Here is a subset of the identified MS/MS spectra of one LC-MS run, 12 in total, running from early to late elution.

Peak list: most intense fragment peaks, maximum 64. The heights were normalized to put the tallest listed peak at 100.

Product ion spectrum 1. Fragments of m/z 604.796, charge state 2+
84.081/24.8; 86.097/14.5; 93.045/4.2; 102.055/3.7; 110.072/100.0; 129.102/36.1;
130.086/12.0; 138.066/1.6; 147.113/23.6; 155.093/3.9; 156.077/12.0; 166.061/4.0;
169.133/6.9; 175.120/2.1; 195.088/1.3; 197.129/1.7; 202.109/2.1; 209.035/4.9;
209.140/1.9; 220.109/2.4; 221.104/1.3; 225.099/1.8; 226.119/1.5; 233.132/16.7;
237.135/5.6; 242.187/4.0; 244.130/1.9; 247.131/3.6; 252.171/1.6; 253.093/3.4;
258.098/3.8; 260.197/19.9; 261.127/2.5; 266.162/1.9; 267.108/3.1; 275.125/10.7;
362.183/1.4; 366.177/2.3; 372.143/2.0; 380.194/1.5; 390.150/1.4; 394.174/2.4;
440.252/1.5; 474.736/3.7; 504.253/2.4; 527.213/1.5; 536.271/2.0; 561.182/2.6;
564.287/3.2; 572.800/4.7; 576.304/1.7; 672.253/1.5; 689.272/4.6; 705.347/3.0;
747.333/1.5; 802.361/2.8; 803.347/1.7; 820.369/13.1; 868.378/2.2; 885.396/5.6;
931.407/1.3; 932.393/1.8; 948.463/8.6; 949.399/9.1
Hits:
1. M(+15.99)LKDENSDIK - 0.99
Matched intensity: 50%; Backbone bonds with an ion: 7 of 9; From protein: Protein disulfide-isomerase (M513_06612, A0A085N2H7); Order not fixed by the main ion series: M1-L2, S7-D8
Fragment matches:
* 147.113 = y1 +K
* 260.197 = y2 +I
* 576.304 = y5 +NSD
* 705.347 = y6 +E
* 820.369 = y7 +D
* 948.463 = y8 +K
* 474.736 = y8²⁺
* 261.127 = b2 +M(+15.99)L
* 504.253 = b4 +KD
* 747.333 = b6 +EN
* 949.399 = b8 +SD
* 129.102 = y1-H2O
* 130.086 = y1-NH3
* 242.187 = y2-H2O
* 802.361 = y7-H2O
* 803.347 = y7-NH3
* 197.129 = b2-CH4SO
* 440.252 = b4-CH4SO
* 885.396 = b8-CH4SO
* 233.132 = a2
* 572.800 = p-CH4SO²⁺
* 84.081 = imm(K-NH3)
* 86.097 = imm(L/I)
* 102.055 = imm(E)

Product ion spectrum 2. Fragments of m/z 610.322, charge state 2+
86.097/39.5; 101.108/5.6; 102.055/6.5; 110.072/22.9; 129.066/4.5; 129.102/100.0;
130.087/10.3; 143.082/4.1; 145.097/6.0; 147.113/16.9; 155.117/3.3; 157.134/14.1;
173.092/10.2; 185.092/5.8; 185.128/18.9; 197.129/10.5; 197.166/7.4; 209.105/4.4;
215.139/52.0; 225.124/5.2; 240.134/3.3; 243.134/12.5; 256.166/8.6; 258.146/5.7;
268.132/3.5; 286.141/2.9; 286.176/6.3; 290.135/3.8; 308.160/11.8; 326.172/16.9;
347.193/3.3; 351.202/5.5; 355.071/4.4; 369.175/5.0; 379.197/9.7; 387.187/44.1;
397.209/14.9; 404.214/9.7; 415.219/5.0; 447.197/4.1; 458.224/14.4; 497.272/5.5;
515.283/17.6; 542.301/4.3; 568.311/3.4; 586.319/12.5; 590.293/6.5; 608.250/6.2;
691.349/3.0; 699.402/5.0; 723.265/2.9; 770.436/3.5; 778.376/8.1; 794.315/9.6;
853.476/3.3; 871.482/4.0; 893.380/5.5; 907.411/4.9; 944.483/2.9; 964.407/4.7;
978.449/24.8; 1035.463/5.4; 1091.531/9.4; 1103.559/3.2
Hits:
1. KLAESTWGAEK - 0.99
Matched intensity: 43%; Backbone bonds with an ion: 10 of 10; From protein: Calreticulin (M513_10576, A0A085LUB9); Order not fixed by the main ion series: none
Fragment matches:
* 147.113 = y1 +K
* 347.193 = y3 +AE
* 404.214 = y4 +G
* 590.293 = y5 +W
* 691.349 = y6 +T
* 778.376 = y7 +S
* 907.411 = y8 +E
* 978.449 = y9 +A
* 1091.531 = y10 +L
* 944.483 = b9
* 129.102 = y1-H2O
* 130.087 = y1-NH3
* 258.146 = y2-H2O
* 387.187 = y4-NH3
* 101.108 = a1
* 86.097 = imm(L/I)
* 102.055 = imm(E)

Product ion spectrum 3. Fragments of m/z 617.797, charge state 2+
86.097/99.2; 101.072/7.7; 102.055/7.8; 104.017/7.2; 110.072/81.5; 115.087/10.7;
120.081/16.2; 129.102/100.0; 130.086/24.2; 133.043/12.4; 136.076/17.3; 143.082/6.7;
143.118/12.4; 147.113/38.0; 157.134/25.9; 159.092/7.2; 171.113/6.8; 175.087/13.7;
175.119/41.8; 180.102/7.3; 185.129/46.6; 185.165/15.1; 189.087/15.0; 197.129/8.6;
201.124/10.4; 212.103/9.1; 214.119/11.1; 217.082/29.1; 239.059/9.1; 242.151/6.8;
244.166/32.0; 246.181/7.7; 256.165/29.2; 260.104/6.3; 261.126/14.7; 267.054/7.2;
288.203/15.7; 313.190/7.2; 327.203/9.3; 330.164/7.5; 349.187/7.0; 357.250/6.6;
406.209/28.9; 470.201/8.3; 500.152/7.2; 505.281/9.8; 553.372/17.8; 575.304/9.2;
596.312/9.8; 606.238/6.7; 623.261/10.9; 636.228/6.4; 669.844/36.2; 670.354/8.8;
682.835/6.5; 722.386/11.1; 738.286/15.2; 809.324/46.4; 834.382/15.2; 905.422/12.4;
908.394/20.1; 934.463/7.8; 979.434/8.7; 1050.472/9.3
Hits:
1. SELASGDLGEEK - 0.90
Matched intensity: 31%; Backbone bonds with an ion: 5 of 11; Order not fixed by the main ion series: S1-E2, S5-D7, L8-E11
Fragment matches:
* 147.113 = y1 +K
* 575.304 = y5
* 834.382 = y8 +SGD
* 905.422 = y9 +A
* 217.082 = b2 +SE
* 330.164 = b3 +L
* 129.102 = y1-H2O
* 130.086 = y1-NH3
* 189.087 = a2
* 86.097 = imm(L/I)
* 102.055 = imm(E)

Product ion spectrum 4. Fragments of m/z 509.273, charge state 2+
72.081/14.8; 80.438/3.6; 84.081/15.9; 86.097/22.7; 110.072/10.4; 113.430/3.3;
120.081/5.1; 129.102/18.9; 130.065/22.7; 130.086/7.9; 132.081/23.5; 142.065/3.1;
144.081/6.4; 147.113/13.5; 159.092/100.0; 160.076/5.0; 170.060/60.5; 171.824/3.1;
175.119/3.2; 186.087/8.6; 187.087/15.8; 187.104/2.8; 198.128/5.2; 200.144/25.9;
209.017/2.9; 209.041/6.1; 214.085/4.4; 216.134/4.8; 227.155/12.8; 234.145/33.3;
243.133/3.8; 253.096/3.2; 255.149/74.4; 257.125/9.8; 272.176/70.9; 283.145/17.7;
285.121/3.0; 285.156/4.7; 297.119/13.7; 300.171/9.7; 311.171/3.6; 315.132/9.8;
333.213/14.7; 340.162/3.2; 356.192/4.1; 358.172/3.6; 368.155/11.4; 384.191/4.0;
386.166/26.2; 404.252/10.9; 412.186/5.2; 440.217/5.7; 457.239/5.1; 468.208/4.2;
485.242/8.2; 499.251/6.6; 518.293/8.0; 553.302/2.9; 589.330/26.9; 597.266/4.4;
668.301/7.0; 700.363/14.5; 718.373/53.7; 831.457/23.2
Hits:
1. WLEANAVSK - 0.99
Matched intensity: 59%; Backbone bonds with an ion: 8 of 8; From protein: Adenosylhomocysteinase (M513_01073, A0A085MXD7); Order not fixed by the main ion series: none
Fragment matches:
* 147.113 = y1 +K
* 234.145 = y2 +S
* 333.213 = y3 +V
* 404.252 = y4 +A
* 518.293 = y5 +N
* 589.330 = y6 +A
* 718.373 = y7 +E
* 831.457 = y8 +L
* 300.171 = b2 +WL
* 129.102 = y1-H2O
* 130.086 = y1-NH3
* 216.134 = y2-H2O
* 700.363 = y7-H2O
* 597.266 = b5-NH3
* 668.301 = b6-NH3
* 272.176 = a2
* 186.087 = internal-AN
* 243.133 = internal-LE
* 257.125 = internal-ANA
* 285.156 = internal-NAV
* 297.119 = internal-EAN-H2O
* 315.132 = internal-EAN
* 356.192 = internal-ANAV
* 386.166 = internal-EANA
* 72.081 = imm(V)
* 84.081 = imm(K-NH3)
* 86.097 = imm(L/I)
* 159.092 = imm(W)

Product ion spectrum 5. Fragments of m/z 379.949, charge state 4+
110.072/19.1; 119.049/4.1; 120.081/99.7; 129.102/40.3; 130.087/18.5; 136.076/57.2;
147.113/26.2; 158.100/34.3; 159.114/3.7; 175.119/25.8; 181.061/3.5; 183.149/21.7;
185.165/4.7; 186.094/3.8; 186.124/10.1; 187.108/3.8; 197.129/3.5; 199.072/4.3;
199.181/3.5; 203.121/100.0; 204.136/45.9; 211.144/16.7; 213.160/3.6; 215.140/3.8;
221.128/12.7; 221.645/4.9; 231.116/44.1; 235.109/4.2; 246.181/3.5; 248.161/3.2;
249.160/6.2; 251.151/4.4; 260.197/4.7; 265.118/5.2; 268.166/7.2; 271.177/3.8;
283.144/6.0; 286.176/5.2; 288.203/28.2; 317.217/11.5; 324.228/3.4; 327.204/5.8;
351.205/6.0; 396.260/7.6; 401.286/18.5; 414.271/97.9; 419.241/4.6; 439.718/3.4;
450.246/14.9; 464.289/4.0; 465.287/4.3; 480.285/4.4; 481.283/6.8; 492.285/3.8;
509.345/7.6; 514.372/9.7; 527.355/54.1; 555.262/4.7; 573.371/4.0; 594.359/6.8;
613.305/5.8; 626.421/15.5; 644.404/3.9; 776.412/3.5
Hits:
1. TFNQHLHFTMIK - 0.90
Matched intensity: 28%; Backbone bonds with an ion: 5 of 11; Order not fixed by the main ion series: T1-L6, T9-M10
Fragment matches:
* 147.113 = y1 +K
* 260.197 = y2 +I
* 492.285 = y4 +TM
* 776.412 = y6 +HF
* 439.718 = b7²⁺
* 129.102 = y1-H2O
* 130.087 = y1-NH3
* 231.116 = b2-H2O
* 555.262 = b9-NH3²⁺
* 221.128 = a2
* 110.072 = imm(H)
* 120.081 = imm(F)

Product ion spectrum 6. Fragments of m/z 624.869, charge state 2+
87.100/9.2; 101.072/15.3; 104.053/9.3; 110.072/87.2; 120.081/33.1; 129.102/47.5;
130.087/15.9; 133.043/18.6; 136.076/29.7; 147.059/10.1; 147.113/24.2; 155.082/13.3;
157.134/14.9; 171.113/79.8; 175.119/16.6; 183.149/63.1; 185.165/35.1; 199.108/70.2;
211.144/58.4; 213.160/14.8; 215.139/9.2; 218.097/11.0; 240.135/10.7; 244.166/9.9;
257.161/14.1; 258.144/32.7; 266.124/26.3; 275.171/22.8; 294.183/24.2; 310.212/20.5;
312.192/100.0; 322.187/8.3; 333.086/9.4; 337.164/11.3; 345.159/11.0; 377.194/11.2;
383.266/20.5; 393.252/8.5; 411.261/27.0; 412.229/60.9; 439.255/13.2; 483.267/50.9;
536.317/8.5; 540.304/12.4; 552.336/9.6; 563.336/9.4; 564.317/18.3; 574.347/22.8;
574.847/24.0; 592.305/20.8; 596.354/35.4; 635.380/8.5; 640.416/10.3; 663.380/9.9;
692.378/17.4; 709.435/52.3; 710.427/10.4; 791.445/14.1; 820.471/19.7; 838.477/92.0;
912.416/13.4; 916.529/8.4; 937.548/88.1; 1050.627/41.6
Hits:
1. TPLVELLAHQK - 0.99
Matched intensity: 79%; Backbone bonds with an ion: 10 of 10; Order not fixed by the main ion series: none
Fragment matches:
* 147.113 = y1 +K
* 275.171 = y2 +Q
* 412.229 = y3 +H
* 483.267 = y4 +A
* 596.354 = y5 +L
* 709.435 = y6 +L
* 838.477 = y7 +E
* 937.548 = y8 +V
* 1050.627 = y9 +L
* 574.347 = y10²⁺ +P
* 199.108 = b2 +TP
* 312.192 = b3 +L
* 411.261 = b4 +V
* 540.304 = b5 +E
* 129.102 = y1-H2O
* 130.087 = y1-NH3
* 257.161 = y2-H2O
* 258.144 = y2-NH3
* 820.471 = y7-H2O
* 294.183 = b3-H2O
* 393.252 = b4-H2O
* 635.380 = b6-H2O
* 171.113 = a2
* 383.266 = a4
* 183.149 = internal-PL-CO
* 185.165 = internal-LV-CO
* 211.144 = internal-PL
* 213.160 = internal-LV
* 266.124 = internal-HQ
* 310.212 = internal-PLV
* 322.187 = internal-LAH
* 337.164 = internal-AHQ
* 439.255 = internal-PLVE
* 552.336 = internal-PLVEL
* 101.072 = imm(Q)
* 110.072 = imm(H)
* 574.847 = y10²⁺ isotope

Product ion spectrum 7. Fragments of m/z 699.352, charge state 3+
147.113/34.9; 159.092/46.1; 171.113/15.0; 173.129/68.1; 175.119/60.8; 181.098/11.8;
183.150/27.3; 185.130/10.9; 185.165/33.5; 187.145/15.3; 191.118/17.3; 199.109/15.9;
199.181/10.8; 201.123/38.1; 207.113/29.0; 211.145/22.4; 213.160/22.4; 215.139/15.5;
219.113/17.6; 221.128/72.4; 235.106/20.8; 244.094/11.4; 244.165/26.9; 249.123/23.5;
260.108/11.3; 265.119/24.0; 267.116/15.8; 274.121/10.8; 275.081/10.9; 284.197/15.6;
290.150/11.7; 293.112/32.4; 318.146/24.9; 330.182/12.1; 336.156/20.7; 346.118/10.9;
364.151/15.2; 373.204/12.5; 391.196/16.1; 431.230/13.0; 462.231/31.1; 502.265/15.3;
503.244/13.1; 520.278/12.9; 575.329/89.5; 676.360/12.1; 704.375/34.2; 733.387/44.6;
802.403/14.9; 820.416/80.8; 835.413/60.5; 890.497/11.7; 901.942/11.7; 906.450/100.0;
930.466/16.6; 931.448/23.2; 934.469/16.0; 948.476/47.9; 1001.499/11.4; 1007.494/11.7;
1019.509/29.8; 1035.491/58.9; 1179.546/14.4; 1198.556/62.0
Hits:
1. AYTLAVLANC(+57.02)AQSGTLATDR - 0.99
Matched intensity: 33%; Backbone bonds with an ion: 13 of 19; Order not fixed by the main ion series: A1-Y2, L4-A5, V6-N9, T15-L16
Fragment matches:
* 175.119 = y1 +R
* 290.150 = y2 +D
* 391.196 = y3 +T
* 462.231 = y4 +A
* 676.360 = y6 +TL
* 733.387 = y7 +G
* 820.416 = y8 +S
* 948.476 = y9 +Q
* 1019.509 = y10 +A
* 1179.546 = y11 +C(+57.02)
* 235.106 = b2 +AY
* 336.156 = b3 +T
* 520.278 = b5 +LA
* 802.403 = y8-H2O
* 930.466 = y9-H2O
* 931.448 = y9-NH3
* 1001.499 = y10-H2O
* 318.146 = b3-H2O
* 431.230 = b4-H2O
* 502.265 = b5-H2O
* 207.113 = a2
* 284.197 = internal-LAV
* 346.118 = internal-ANC(+57.02)
Probable second peptide in the scan: SIYEAMEPFGVR [z=2] - b2 201.123, y5 575.329, y6 704.375, y7 835.413, y8 906.450, y9 1035.491, y10 1198.556

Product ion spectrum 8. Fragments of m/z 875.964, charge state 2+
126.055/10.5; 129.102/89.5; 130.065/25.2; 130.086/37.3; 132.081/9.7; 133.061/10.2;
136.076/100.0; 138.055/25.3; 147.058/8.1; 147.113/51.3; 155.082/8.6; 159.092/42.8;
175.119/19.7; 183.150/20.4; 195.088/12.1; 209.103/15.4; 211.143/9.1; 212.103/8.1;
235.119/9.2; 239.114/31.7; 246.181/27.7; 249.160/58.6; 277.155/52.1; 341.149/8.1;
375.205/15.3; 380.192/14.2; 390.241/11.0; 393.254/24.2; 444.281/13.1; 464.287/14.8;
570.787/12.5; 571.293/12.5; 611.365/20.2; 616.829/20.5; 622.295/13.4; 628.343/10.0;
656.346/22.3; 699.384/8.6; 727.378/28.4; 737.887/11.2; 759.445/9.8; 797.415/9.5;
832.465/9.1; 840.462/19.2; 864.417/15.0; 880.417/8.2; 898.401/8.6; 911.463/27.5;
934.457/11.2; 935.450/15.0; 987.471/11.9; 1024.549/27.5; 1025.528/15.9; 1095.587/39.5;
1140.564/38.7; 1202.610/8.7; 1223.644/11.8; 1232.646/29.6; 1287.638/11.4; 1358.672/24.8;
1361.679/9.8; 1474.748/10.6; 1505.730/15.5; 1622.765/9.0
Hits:
1. YILEHALNADFAFVK - 0.99
Matched intensity: 69%; Backbone bonds with an ion: 13 of 14; Order not fixed by the main ion series: Y1-I2
Fragment matches:
* 147.113 = y1 +K
* 246.181 = y2 +V
* 393.254 = y3 +F
* 464.287 = y4 +A
* 611.365 = y5 +F
* 797.415 = y7 +AD
* 911.463 = y8 +N
* 1024.549 = y9 +L
* 1095.587 = y10 +A
* 1232.646 = y11 +H
* 616.829 = y11²⁺
* 1361.679 = y12 +E
* 1474.748 = y13 +L
* 737.887 = y13²⁺
* 277.155 = b2 +YI
* 390.241 = b3 +L
* 656.346 = b5 +EH
* 727.378 = b6 +A
* 840.462 = b7 +L
* 1025.528 = b9 +NA
* 1140.564 = b10 +D
* 570.787 = b10²⁺
* 1287.638 = b11 +F
* 1358.672 = b12 +A
* 1505.730 = b13 +F
* 129.102 = y1-H2O
* 130.086 = y1-NH3
* 249.160 = a2
* 628.343 = a5
* 699.384 = a6
* 209.103 = internal-HA
* 380.192 = internal-LEH
* 136.076 = imm(Y)
* 571.293 = b10²⁺ isotope

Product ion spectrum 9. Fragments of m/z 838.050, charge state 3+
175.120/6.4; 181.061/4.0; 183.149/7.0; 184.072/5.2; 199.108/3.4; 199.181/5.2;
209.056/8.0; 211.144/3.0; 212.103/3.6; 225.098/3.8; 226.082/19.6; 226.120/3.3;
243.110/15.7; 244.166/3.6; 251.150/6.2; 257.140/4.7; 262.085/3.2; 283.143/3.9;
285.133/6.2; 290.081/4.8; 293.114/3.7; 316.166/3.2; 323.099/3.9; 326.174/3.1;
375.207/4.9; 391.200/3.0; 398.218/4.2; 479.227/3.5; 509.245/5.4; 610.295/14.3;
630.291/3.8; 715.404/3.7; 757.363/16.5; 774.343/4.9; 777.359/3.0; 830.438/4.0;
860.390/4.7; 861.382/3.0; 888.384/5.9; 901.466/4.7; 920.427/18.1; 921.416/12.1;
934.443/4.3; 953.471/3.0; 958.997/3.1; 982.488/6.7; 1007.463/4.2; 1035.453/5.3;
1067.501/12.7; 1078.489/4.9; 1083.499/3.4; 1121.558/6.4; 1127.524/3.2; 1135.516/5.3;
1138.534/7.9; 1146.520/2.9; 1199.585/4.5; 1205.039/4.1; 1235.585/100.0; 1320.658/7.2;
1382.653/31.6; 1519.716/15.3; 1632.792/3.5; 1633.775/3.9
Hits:
1. NQNGSSYELHFPAFYFTNYGR - 0.99
Matched intensity: 63%; Backbone bonds with an ion: 13 of 20; Order not fixed by the main ion series: N1-Q2, G4-E8, N18-G20
Fragment matches:
* 175.120 = y1 +R
* 509.245 = y4 +NYG
* 610.295 = y5 +T
* 757.363 = y6 +F
* 920.427 = y7 +Y
* 1067.501 = y8 +F
* 1138.534 = y9 +A
* 1235.585 = y10 +P
* 1382.653 = y11 +F
* 1519.716 = y12 +H
* 1632.792 = y13 +L
* 1078.489 = y18²⁺
* 1135.516 = y19²⁺ +N
* 243.110 = b2 +NQ
* 225.098 = b2-H2O
* 226.082 = b2-NH3
* 251.150 = internal-LH
* 257.140 = internal-HF-CO
* 285.133 = internal-HF
* 293.114 = internal-YE
* 316.166 = internal-FPA
* 398.218 = internal-LHF
* 479.227 = internal-PAFY

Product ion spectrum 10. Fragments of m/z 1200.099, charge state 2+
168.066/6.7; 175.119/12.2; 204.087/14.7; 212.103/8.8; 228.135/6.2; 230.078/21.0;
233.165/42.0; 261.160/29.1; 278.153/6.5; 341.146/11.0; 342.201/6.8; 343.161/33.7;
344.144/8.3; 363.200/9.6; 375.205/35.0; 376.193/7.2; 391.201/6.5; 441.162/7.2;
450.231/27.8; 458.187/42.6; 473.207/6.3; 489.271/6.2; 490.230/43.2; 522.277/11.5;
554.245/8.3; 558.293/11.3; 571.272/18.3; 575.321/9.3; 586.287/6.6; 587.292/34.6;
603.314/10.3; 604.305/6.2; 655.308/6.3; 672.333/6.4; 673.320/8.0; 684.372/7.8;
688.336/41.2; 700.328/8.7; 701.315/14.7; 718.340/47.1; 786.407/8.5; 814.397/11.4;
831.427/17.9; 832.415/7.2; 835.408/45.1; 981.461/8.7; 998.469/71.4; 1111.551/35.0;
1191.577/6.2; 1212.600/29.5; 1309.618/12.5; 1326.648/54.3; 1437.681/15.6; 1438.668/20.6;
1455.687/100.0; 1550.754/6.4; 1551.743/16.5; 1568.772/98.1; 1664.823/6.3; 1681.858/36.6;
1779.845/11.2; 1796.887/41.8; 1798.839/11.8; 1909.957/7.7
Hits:
1. FINDLDIIENTIYFTHSSTR - 0.99
Matched intensity: 86%; Backbone bonds with an ion: 17 of 19; From protein: Strictosidine synthase conserved region domain-containing protein (M513_07435, A0A085NCC8); Order not fixed by the main ion series: F1-I2, S18-T19
Fragment matches:
* 175.119 = y1 +R
* 363.200 = y3 +ST
* 450.231 = y4 +S
* 587.292 = y5 +H
* 688.336 = y6 +T
* 835.408 = y7 +F
* 998.469 = y8 +Y
* 1111.551 = y9 +I
* 1212.600 = y10 +T
* 1326.648 = y11 +N
* 1455.687 = y12 +E
* 1568.772 = y13 +I
* 1681.858 = y14 +I
* 1796.887 = y15 +D
* 1909.957 = y16 +L
* 261.160 = b2 +FI
* 375.205 = b3 +N
* 490.230 = b4 +D
* 603.314 = b5 +L
* 718.340 = b6 +D
* 831.427 = b7 +I
* 1309.618 = y11-NH3
* 655.308 = y11-NH3²⁺
* 1437.681 = y12-H2O
* 1438.668 = y12-NH3
* 1550.754 = y13-H2O
* 1551.743 = y13-NH3
* 1664.823 = y14-NH3
* 1779.845 = y15-NH3
* 473.207 = b4-NH3
* 586.287 = b5-NH3
* 700.328 = b6-H2O
* 701.315 = b6-NH3
* 814.397 = b7-NH3
* 233.165 = a2
* 575.321 = a5
* 1191.577 = p-NH3²⁺
* 228.135 = internal-IN
* 230.078 = internal-ND
* 342.201 = internal-LDI
* 343.161 = internal-IND
* 344.144 = internal-DLD
* 458.187 = internal-NDLD

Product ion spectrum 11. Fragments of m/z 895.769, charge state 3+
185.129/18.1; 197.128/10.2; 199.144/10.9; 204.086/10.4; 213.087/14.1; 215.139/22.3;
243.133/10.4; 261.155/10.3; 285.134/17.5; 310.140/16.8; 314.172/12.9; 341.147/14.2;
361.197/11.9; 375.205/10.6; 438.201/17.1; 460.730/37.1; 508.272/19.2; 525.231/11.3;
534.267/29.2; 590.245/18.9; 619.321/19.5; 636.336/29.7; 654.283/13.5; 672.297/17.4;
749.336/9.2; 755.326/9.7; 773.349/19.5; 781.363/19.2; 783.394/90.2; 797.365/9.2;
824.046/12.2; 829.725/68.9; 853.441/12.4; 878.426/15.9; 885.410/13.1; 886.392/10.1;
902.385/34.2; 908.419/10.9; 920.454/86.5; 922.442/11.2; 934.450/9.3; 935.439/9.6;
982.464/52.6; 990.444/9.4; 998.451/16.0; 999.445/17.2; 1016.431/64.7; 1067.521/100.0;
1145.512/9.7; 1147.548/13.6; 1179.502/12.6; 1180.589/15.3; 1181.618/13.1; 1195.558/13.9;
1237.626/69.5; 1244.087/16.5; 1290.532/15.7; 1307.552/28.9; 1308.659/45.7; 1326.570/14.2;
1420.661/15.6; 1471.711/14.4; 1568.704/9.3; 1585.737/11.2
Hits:
1. VVPPDQSFTENYAGIFHFQFWR - 0.99
Matched intensity: 56%; Backbone bonds with an ion: 13 of 21; Order not fixed by the main ion series: P4-D5, S7-F8, T9-N11, F18-F20, W21-R22
Fragment matches:
* 361.197 = y2 +WR
* 783.394 = y5 +FQF
* 920.454 = y6 +H
* 460.730 = y6²⁺
* 1067.521 = y7 +F
* 534.267 = y7²⁺
* 1180.589 = y8 +I
* 1237.626 = y9 +G
* 619.321 = y9²⁺
* 1308.659 = y10 +A
* 1471.711 = y11 +Y
* 908.419 = y14²⁺ +TEN
* 1195.558 = y19²⁺
* 1244.087 = y20²⁺ +P
* 829.725 = y20³⁺
* 199.144 = b2 +VV
* 508.272 = b5 +PPD
* 636.336 = b6 +Q
* 197.128 = internal-VP
* 213.087 = internal-PD
* 285.134 = internal-FH
* 310.140 = internal-PPD
* 341.147 = internal-PDQ
* 438.201 = internal-PPDQ
* 525.231 = internal-PPDQS
* 672.297 = internal-PPDQSF

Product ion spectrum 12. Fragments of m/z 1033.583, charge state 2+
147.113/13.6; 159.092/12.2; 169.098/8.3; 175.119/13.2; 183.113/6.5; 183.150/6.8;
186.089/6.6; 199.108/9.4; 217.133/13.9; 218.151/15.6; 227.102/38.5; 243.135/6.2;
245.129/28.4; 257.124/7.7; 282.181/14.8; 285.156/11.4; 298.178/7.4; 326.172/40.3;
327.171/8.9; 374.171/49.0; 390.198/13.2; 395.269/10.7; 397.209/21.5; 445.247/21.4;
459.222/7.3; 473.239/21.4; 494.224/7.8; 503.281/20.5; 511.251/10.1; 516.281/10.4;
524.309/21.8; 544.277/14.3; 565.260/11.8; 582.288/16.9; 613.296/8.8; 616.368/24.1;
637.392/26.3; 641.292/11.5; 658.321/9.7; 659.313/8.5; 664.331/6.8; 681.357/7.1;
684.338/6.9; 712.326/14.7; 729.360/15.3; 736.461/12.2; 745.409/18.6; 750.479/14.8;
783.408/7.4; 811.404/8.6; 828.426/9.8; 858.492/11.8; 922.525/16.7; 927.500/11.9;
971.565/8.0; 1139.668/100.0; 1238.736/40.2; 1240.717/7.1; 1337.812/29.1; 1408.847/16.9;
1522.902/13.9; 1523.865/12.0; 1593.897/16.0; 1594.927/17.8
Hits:
1. FPEVANAVVPALIELLGDAK - 0.99
Matched intensity: 78%; Backbone bonds with an ion: 16 of 19; Order not fixed by the main ion series: F1-P2, P10-A11, G17-D18
Fragment matches:
* 147.113 = y1 +K
* 218.151 = y2 +A
* 390.198 = y4 +GD
* 503.281 = y5 +L
* 616.368 = y6 +L
* 745.409 = y7 +E
* 858.492 = y8 +I
* 971.565 = y9 +L
* 1139.668 = y11 +PA
* 1238.736 = y12 +V
* 1337.812 = y13 +V
* 1408.847 = y14 +A
* 1522.902 = y15 +N
* 245.129 = b2 +FP
* 374.171 = b3 +E
* 473.239 = b4 +V
* 544.277 = b5 +A
* 658.321 = b6 +N
* 729.360 = b7 +A
* 828.426 = b8 +V
* 927.500 = b9 +V
* 641.292 = b6-NH3
* 712.326 = b7-NH3
* 811.404 = b8-NH3
* 217.133 = a2
* 445.247 = a4
* 516.281 = a5
* 169.098 = internal-PA
* 186.089 = internal-AN
* 199.108 = internal-PE-CO
* 227.102 = internal-PE
* 243.135 = internal-IE
* 257.124 = internal-ANA
* 282.181 = internal-PAL
* 285.156 = internal-VAN
* 326.172 = internal-PEV
* 395.269 = internal-PALI
* 397.209 = internal-PEVA
* 511.251 = internal-PEVAN
* 524.309 = internal-PALIE
* 582.288 = internal-PEVANA
* 637.392 = internal-PALIEL

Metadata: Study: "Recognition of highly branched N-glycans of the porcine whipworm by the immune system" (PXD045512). The biological material was derived from Trichuris suis. SDS-PAGE band excised, reduced, alkylated, in-gel trypsin digestion; nano-LC on Acclaim PepMap C18 (25 cm) with acetonitrile/formic acid gradient; Q Exactive HF Orbitrap, positive mode, top-10 HCD data-dependent acquisition. The sample was digested using trypsin.